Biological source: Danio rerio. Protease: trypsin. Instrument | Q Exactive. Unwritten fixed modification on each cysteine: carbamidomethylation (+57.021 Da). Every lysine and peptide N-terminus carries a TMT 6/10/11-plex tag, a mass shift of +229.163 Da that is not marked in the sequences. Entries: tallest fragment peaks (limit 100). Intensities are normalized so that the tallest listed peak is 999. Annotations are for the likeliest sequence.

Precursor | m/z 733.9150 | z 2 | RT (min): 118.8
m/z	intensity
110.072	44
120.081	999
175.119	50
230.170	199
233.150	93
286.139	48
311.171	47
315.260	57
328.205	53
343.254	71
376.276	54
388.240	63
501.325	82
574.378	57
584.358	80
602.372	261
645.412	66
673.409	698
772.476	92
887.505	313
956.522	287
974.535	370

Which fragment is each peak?
- 233.150: y2 +TL
- 388.240: b2 +GT
- 501.325: b3 +L
- 602.372: b4 +T
- 673.409: b5 +A
- 772.476: b6 +V
- 887.505: b7 +D
- 974.535: b8 +S
- 584.358: b4-H2O
- 956.522: b8-H2O
- 574.378: a4
- 645.412: a5
- 286.139: internal AVD
- 120.081: immonium F
- 230.170: whole tag

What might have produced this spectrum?
#1 GTLTAVDSFLTL: 99%

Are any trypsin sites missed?
The peptide contains none.

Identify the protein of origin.
Saccharopine dehydrogenase-like oxidoreductase (sccpdha.2, A9JT27), residues 175 to 186; number of other genes with the same peptide: 1.